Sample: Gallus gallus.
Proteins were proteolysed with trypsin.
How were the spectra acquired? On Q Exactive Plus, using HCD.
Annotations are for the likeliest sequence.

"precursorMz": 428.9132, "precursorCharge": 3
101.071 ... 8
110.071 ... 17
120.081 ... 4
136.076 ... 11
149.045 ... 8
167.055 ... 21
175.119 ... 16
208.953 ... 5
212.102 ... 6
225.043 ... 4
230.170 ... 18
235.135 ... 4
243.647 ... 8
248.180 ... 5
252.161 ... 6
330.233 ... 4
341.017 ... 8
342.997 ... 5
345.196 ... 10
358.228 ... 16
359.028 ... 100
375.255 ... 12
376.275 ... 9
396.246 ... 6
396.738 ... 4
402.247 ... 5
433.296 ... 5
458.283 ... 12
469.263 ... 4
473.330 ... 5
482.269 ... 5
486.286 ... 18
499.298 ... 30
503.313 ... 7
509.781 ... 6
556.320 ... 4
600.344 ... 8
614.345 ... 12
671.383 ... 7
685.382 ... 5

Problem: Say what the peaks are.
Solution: 499.298 (y4); 230.170 (tag ion); 486.286 (b2); 175.119 (y1); 358.228 (b1); 614.345 (b3); 600.344 (y5); 101.071 (Q immonium); 671.383 (y6); 482.269 (y4-NH3); 685.382 (b4); 402.247 (y3); 330.233 (a1); 469.263 (b2-NH3)

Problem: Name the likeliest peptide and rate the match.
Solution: [TMT6plex]-QQQATPNLR
How sure: 99%

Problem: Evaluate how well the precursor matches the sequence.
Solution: Taking 428.9122 as the calculated m/z, the error equals +2.2 ppm.